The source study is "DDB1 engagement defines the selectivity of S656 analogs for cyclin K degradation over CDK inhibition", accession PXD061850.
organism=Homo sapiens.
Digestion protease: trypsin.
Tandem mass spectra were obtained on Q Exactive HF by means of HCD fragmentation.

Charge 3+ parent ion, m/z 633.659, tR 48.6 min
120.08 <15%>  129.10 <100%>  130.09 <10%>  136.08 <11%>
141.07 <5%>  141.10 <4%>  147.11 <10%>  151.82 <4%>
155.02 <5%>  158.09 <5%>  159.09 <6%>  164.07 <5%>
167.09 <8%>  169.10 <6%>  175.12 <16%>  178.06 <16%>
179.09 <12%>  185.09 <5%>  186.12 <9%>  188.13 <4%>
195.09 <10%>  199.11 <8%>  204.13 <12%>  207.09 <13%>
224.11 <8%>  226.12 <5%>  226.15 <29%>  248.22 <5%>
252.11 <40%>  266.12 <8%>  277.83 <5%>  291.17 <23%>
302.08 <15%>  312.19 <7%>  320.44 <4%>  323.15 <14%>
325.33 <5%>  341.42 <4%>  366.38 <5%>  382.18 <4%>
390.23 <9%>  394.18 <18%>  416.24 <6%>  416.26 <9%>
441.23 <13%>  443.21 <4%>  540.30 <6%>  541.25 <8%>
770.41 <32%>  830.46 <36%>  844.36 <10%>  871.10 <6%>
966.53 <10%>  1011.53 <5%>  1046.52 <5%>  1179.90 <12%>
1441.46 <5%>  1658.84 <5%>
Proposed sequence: (cam)-GHAAFTSDPKPTIEVSGK (tentative, 50%) or GH(cam)AAFTSDPKPTIEVSGK (speculative, 20%)
Ions assigned (best match): y1 = 147.11, y2 = 204.13, y3 = 291.17, y4 = 390.23, y8 = 830.46, b2 = 252.11, b3 = 323.15, b4 = 394.18, b5 = 541.25, b8 = 844.36, y1-H2O = 129.10, y1-NH3 = 130.09, y2-H2O = 186.12, a2 = 224.11, int PTI = 312.19, int PTIE = 441.23, int PTIEV = 540.30, imm. F = 120.08